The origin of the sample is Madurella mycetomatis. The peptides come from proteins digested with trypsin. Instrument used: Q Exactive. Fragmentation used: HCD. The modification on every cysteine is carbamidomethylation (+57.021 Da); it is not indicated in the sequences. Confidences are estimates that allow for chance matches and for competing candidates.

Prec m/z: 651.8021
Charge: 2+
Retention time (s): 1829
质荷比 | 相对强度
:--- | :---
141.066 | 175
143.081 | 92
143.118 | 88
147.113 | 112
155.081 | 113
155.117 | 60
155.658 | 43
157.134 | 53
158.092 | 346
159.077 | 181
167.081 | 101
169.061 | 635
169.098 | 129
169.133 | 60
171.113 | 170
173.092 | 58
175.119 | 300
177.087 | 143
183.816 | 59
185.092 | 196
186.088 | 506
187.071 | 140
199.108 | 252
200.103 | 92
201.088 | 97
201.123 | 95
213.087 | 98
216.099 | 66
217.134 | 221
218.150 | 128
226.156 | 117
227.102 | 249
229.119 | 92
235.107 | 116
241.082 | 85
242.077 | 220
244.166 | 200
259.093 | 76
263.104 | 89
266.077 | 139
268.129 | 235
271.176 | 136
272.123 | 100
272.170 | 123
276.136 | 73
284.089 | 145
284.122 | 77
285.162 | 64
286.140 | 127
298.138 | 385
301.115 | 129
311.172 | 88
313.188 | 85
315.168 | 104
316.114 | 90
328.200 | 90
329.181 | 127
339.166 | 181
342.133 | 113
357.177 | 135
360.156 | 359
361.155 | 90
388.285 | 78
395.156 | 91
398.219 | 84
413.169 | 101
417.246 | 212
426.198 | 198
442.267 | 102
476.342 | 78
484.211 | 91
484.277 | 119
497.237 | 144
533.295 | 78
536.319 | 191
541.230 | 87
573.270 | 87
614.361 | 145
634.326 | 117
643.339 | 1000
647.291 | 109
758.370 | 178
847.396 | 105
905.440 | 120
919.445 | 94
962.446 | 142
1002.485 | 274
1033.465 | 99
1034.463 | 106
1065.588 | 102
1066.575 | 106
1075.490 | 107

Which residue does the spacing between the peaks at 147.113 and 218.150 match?
Spacing 71.037 -> alanine (A), residue mass 71.037.

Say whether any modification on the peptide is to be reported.
No.

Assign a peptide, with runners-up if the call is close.
1) NADPFDPEAQAK (prob. 99%)

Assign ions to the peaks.
147.113 is y1; 218.150 is y2; 417.246 is y4; 643.339 is y6; 758.370 is y7; 905.440 is y8; 1002.485 is y9; 186.088 is b2; 301.115 is b3; 201.123 is y2-NH3; 328.200 is y3-H2O; 329.181 is y3-NH3; 169.061 is b2-NH3; 284.089 is b3-NH3; 158.092 is a2; 298.138 is int PEA; 360.156 is int DPF; 413.169 is int DPEA; 426.198 is int PEAQ; 497.237 is int PEAQA

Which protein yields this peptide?
DNA damage-inducible protein 1 (MMYC01_205554, A0A175W132), residues 147 to 158.

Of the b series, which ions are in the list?
b2 and b3.